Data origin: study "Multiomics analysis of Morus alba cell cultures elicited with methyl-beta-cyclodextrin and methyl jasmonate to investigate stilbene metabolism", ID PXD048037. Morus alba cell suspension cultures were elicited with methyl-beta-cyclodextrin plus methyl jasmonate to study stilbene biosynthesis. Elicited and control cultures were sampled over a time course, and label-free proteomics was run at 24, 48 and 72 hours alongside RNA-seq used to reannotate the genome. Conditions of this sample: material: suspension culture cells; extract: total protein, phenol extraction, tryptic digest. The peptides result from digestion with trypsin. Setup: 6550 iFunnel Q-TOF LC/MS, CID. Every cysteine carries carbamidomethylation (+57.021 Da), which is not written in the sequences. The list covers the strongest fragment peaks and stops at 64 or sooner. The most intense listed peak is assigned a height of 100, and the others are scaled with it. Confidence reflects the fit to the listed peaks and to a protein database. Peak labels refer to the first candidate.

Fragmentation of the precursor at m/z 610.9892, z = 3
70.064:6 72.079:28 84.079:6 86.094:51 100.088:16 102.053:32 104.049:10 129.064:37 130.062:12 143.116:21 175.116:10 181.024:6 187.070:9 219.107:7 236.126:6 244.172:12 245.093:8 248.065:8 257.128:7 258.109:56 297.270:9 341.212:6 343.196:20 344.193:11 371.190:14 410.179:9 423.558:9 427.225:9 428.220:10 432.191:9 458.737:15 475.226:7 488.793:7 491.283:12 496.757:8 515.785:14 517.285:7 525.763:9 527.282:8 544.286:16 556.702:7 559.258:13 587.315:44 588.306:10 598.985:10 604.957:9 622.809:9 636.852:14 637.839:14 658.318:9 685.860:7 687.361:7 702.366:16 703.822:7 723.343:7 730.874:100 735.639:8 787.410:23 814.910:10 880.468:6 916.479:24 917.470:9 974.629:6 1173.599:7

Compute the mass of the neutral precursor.
1829.946 Da [(m/z − 1.00728) × 3].

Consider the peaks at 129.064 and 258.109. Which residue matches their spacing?
The gap is 129.045, which matches glutamate (E), residue mass 129.043.

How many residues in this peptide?
Its length is 17 residues.

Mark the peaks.
70.064 (immonium P) | 72.079 (immonium V) | 86.094 (immonium L/I) | 129.064 (b2) | 175.116 (y1) | 187.070 (int(GE)) | 258.109 (b3) | 343.196 (a4) | 371.190 (b4) | 428.220 (b5) | 458.737 (y7^2) | 559.258 (b6) | 587.315 (y10^2) | 636.852 (y11^2) | 658.318 (b7) | 702.366 (y12^2) | 730.874 (y13^2) | 787.410 (y14^2) | 916.479 (y7) | 1173.599 (y10)

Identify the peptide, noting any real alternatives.
AGEIGMVSGIPQEHLHR (strong)

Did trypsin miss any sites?
None present.

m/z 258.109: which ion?
The signal at m/z 258.109 is annotated b3: the first 3 residues (AGE), charge 1+.

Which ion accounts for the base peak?
The peak at m/z 730.874 comes from y13^2, that is, the last 13 residues (GMVSGIPQEHLHR), charge 2+.

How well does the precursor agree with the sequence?
Theoretical m/z 610.9808; mass error +13.7 ppm.